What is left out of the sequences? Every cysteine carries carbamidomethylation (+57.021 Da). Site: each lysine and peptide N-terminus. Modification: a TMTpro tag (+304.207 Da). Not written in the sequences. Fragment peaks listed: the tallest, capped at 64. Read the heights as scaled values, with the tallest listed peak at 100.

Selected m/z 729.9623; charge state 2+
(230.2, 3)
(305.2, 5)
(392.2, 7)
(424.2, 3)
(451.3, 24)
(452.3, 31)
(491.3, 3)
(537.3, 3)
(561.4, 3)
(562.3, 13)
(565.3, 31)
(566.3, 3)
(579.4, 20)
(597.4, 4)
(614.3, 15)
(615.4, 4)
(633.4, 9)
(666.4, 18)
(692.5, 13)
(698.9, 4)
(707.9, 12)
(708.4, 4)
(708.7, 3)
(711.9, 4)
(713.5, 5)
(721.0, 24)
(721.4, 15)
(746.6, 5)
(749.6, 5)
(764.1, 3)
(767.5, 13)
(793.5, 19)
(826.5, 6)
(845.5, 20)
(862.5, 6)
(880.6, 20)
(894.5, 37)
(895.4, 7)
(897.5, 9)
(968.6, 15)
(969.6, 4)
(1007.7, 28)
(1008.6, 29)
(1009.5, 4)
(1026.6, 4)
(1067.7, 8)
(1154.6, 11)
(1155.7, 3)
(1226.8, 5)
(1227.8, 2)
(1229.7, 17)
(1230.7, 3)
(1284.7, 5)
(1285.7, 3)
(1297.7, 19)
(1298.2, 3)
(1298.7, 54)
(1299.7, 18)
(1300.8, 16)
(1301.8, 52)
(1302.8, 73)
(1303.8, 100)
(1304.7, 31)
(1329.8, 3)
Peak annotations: 451.3: y1 | 579.4: y2 | 692.5: y3 | 793.5: y4 | 894.5: y5 | 1007.7: y6 | 452.3: b1 | 565.3: b2 | 666.4: b3 | 767.5: b4 | 880.6: b5 | 1008.6: b6 | 561.4: y2-H2O | 562.3: y2-NH3 | 749.6: b4-H2O | 862.5: b5-H2O | 424.2: a1 | 537.3: a2 | 721.0: p-H2O²⁺ | 566.3: b2 13C | 895.4: y5 13C | 1009.5: b6 13C
Peptide call: FLTTLQK (99%)
Molecular formula: C56[13C]14H117N11[15N]4O17
Error: -0.2 ppm
Share of listed intensity explained: 37%
Cleavages seen: 6 of 6

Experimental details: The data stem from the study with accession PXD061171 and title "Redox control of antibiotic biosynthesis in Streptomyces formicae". Sample organism: Streptomyces formicae. Sample conditions: material: whole-cell biomass; medium: SFM agar; time: 5 days growth. The peptides result from digestion with trypsin. The peptide ions were fragmented by CID; the mass spectrometer was Orbitrap Eclipse. MS2 resolution: low (0.5 m/z tolerance).